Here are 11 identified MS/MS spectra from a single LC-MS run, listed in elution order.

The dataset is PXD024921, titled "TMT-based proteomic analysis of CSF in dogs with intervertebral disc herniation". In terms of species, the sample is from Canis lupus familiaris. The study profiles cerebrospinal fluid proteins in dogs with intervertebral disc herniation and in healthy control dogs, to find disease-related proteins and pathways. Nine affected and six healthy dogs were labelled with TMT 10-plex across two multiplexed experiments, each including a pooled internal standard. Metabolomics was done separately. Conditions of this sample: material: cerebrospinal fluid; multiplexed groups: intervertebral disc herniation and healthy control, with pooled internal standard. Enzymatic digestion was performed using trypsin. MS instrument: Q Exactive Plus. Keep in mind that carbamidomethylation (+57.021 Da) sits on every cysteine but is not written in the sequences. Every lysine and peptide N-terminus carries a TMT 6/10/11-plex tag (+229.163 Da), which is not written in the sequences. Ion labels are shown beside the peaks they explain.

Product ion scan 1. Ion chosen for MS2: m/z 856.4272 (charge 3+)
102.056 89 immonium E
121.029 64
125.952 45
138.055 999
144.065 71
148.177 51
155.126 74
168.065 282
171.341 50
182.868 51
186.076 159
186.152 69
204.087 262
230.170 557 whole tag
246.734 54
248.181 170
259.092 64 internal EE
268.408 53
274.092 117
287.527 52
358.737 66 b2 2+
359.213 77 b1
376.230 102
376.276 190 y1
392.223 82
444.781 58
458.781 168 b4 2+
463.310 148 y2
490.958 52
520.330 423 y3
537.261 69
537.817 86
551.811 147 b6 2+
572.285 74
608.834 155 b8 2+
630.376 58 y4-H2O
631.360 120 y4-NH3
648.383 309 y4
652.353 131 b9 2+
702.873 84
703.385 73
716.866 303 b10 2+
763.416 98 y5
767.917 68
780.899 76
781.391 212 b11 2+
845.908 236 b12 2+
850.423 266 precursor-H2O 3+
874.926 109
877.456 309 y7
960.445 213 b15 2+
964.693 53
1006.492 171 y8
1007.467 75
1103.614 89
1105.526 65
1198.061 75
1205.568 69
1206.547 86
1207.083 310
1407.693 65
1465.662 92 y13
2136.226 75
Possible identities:
  EKAEGEGGSEEEGGDQGSK | very strong, 99%
Calculated mass: 2566.2603 Da; Matched intensity: 50%; Residues whose order the peaks leave open: A3-E4, G5-E6

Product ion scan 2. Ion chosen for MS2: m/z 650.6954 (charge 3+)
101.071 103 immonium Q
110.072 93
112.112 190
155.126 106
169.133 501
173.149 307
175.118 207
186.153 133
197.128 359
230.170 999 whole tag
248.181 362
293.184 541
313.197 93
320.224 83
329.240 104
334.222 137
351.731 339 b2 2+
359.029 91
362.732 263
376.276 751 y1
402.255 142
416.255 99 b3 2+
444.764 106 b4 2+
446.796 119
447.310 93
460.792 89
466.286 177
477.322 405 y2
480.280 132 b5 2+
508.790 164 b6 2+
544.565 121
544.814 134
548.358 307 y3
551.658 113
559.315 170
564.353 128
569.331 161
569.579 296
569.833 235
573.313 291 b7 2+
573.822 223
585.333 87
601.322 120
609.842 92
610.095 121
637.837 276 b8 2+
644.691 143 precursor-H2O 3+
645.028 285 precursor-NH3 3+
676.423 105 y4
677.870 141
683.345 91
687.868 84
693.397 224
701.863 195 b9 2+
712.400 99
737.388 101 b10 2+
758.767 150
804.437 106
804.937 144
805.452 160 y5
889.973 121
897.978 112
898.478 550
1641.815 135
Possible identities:
  KDEGAGEEQATK | very strong, 99%
Calculated mass: 1949.0674 Da; Matched intensity: 38%; Residues whose order the peaks leave open: K1-D2

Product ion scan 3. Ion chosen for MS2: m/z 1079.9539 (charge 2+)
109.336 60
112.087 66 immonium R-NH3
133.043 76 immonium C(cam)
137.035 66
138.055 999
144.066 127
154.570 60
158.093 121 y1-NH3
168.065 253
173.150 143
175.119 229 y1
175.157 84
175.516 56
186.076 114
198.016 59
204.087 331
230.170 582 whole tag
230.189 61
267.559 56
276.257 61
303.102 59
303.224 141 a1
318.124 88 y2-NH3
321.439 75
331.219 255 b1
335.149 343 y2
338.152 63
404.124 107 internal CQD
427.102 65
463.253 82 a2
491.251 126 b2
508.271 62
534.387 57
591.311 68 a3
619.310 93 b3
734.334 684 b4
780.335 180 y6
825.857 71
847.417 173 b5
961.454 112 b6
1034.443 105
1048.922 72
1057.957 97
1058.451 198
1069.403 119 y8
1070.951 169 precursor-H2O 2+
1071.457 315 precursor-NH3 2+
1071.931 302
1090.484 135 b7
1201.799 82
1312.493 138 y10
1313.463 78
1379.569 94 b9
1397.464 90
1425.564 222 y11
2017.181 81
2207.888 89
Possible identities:
  TCQDINECETTNECR | very strong, 99%
Calculated mass: 2157.8928 Da; Matched intensity: 53%; Residues whose order the peaks leave open: C8-E9, T10-E13

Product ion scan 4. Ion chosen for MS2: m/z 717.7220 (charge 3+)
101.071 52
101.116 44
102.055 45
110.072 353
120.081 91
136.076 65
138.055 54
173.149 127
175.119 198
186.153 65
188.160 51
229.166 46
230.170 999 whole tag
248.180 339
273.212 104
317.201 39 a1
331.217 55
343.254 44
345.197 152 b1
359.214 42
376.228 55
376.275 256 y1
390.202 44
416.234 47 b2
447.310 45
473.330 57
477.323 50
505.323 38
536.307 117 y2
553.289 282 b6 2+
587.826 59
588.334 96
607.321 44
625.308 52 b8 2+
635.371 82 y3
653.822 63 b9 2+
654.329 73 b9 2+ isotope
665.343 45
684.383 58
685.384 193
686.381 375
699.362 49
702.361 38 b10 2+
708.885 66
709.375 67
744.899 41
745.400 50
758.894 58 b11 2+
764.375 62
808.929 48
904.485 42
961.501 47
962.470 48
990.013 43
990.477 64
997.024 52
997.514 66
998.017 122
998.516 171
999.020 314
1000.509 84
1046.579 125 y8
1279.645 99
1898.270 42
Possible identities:
  DACKGDSGGPLVCK | very strong, 99%
Calculated mass: 2150.1432 Da; Matched intensity: 35%; Residues whose order the peaks leave open: C3-D6, S7-G8

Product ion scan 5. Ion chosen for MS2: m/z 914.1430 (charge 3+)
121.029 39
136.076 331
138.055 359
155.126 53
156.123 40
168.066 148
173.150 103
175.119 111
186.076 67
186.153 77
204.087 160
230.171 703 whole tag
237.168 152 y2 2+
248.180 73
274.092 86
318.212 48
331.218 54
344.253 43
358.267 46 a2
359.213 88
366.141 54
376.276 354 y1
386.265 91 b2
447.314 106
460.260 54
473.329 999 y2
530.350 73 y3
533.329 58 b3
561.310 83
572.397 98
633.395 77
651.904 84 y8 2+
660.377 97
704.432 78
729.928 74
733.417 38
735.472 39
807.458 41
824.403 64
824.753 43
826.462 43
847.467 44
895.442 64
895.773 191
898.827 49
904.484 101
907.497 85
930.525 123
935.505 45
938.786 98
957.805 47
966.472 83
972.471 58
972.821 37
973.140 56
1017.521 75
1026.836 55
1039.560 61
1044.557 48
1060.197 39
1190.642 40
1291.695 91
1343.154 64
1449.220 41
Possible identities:
  GVFAECCQAADKAACLGPK | strong, 90%
Calculated mass: 2739.4115 Da; Matched intensity: 36%; Residues whose order the peaks leave open: G1-V2, A4-D11, K12-L16

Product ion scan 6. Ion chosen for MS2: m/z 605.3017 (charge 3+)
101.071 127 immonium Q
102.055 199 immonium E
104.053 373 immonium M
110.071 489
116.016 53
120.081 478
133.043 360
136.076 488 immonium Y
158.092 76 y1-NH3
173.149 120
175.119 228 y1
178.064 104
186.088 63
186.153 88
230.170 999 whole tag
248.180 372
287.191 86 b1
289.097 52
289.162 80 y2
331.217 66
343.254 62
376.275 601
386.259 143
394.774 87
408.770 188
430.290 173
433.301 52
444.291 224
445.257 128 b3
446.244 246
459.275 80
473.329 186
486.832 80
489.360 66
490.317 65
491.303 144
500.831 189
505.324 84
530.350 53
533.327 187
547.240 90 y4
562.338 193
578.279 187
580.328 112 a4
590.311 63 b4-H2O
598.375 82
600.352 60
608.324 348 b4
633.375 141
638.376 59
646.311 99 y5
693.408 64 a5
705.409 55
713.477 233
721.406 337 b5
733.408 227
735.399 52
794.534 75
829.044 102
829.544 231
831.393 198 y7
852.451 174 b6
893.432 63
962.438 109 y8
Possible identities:
  GASYLMMGQVEENR | strong, 90%
Calculated mass: 1812.8701 Da; Matched intensity: 39%; Residues whose order the peaks leave open: A2-S3, G8-Q9
Probable second peptide in the scan: GVFAECCQAADK [z=3] - 376.275 is y1, 386.259 is b2, 491.303 is y2, 533.327 is b3, 562.338 is y3, 633.375 is y4, 733.408 is b5, 893.432 is b6

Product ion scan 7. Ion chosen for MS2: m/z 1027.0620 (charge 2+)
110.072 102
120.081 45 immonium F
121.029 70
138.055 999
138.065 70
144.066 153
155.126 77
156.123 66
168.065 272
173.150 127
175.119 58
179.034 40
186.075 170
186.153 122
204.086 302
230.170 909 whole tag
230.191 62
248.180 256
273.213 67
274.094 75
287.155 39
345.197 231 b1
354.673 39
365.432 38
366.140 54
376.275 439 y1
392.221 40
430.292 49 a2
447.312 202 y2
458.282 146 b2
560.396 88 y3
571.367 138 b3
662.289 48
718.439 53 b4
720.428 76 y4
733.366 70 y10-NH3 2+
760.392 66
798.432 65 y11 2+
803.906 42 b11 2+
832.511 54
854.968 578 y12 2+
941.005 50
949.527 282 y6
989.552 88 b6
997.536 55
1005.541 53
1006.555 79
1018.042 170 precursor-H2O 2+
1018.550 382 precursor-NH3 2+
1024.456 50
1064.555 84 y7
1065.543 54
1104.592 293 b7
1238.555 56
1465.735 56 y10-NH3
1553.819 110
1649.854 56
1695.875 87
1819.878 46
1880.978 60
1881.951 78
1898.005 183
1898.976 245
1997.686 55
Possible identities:
  DLLFRDDTQCLAK | very strong, 99%
Calculated mass: 2052.1080 Da; Matched intensity: 48%; Residues whose order the peaks leave open: R5-D6, T8-Q9

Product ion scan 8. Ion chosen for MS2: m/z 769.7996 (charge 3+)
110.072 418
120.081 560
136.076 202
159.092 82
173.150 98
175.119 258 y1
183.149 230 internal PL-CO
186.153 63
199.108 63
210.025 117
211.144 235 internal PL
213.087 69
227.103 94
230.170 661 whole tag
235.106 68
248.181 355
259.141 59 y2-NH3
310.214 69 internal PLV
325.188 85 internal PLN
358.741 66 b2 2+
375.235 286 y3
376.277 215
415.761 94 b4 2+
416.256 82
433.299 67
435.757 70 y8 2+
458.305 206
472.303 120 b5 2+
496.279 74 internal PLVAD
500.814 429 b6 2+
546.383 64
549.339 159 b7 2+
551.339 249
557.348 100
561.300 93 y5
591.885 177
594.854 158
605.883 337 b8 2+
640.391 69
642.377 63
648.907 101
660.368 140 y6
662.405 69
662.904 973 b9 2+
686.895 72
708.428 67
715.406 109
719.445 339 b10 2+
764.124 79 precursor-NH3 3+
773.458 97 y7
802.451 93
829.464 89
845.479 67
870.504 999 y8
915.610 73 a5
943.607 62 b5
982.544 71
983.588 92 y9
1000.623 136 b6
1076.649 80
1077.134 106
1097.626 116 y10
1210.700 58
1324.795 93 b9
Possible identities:
  KEGGLGPLNIPLVADVTR | very strong, 99%
Calculated mass: 2306.3728 Da; Matched intensity: 59%; Residues whose order the peaks leave open: K1-E2, A14-D15, V16-T17

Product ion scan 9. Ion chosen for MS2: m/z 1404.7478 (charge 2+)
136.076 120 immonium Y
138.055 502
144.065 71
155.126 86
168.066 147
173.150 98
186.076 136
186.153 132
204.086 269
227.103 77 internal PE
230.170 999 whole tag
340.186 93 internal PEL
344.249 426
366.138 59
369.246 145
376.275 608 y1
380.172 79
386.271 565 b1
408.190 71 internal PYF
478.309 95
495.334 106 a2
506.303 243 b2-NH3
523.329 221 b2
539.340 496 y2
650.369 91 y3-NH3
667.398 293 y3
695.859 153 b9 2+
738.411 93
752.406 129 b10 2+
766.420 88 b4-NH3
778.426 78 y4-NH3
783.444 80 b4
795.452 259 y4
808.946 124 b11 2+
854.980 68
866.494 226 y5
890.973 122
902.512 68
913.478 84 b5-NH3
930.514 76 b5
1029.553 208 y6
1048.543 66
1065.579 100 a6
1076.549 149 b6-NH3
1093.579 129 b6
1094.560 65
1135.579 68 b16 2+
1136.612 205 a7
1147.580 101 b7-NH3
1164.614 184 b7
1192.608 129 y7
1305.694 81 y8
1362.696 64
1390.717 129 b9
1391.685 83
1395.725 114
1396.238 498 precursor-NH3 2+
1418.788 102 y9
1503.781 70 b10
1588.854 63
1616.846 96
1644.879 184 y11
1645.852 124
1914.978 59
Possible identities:
  RHPYFYAPELLYYAQQYK | very strong, 99%
Calculated mass: 2807.4841 Da; Matched intensity: 70%; Residues whose order the peaks leave open: P3-Y4, P8-E9

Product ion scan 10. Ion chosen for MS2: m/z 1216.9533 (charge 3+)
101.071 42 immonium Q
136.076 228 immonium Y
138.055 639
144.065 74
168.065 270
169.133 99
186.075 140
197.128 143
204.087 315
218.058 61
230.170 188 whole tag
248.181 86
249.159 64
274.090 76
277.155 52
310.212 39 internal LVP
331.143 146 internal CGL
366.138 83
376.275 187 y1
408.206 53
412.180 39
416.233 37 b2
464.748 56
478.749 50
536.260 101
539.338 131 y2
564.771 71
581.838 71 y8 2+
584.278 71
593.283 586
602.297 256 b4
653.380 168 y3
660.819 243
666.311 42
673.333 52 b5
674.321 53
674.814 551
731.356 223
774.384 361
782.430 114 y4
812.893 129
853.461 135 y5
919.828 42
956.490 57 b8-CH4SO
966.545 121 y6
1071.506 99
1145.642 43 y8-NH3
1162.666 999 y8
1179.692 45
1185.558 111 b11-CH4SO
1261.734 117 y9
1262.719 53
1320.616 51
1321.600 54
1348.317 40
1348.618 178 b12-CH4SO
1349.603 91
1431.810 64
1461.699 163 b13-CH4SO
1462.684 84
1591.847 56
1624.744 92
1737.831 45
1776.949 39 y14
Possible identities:
  GEADAM[+15.9949]SLDGGYIYIAGQCGLVPVLAENYK | strong, 90%
Calculated mass: 3647.8257 Da; Matched intensity: 39%; Residues whose order the peaks leave open: G1-E2, A3-D4, M6-A16, G17-L21, P23-V24

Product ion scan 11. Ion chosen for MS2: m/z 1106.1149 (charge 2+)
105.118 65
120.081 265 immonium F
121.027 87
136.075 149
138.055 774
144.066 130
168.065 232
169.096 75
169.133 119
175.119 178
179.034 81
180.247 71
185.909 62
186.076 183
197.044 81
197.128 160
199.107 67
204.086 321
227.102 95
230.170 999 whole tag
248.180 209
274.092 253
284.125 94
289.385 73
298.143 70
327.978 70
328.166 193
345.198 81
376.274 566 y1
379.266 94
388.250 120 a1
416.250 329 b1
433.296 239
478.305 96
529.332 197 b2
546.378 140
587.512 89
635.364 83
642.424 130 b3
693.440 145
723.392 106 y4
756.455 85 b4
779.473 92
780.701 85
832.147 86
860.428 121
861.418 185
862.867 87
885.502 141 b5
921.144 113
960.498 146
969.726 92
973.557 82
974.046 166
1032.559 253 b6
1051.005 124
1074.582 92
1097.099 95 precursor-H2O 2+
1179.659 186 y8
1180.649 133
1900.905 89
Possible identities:
  WLLNEFPVFITMDK | very strong, 99%
Calculated mass: 2210.2215 Da; Matched intensity: 35%; Residues whose order the peaks leave open: P7-I10, T11-D13